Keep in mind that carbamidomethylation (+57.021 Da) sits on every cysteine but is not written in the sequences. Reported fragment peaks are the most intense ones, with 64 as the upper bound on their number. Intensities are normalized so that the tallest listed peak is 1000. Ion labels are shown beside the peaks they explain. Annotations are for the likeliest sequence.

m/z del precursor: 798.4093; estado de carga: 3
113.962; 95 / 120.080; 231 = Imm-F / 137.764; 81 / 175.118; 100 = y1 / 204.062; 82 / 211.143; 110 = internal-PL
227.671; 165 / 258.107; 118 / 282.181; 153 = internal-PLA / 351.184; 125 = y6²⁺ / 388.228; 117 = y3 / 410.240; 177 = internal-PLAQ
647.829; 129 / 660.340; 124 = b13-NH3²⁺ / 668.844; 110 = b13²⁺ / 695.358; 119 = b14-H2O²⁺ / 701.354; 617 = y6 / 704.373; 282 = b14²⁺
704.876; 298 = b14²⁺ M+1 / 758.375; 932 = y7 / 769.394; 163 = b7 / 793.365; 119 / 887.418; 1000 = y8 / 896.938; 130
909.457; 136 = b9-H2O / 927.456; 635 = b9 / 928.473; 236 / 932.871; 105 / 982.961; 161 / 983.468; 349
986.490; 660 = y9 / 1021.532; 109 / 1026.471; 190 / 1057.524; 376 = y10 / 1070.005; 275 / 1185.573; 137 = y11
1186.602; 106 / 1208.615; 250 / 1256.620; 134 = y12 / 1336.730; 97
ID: LHATAFQGTPLAQAVEGPSENVR
Match probability: 99%
Alternative assignments: none found
Chemical formula: C104H165N31O34
Monoisotopic mass: 2392.2135 Da
Mass error: -3.1 ppm
Backbone bonds with an ion: 11 of 22
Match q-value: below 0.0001
Precursor neutral mass: 2392.206 Da

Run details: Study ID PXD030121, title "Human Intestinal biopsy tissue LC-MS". organism=Homo sapiens. The sample: material: colon biopsy tissue; clinical group: severe ulcerative colitis; treatment: none (no infliximab history). Digestion was done with trypsin. MS instrument: Orbitrap Exploris 480 | fragmentation: HCD.